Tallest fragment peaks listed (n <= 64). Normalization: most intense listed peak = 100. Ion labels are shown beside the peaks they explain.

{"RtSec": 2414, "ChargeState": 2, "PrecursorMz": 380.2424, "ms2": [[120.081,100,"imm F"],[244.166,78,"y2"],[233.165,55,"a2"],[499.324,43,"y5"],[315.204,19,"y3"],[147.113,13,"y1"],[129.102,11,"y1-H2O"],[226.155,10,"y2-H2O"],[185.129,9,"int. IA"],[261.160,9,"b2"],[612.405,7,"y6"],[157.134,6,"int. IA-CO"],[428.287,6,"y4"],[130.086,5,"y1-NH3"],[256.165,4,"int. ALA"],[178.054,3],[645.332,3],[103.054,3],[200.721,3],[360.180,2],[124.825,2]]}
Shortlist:
1. FIALAPK 0.99
Mods: none
Calculated mass: 758.4691 Da
Intensity explained: 96%
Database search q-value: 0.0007
Residues whose order the peaks leave open: none

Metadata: The digesting enzyme was trypsin. How were the spectra acquired? On Q Exactive, using HCD.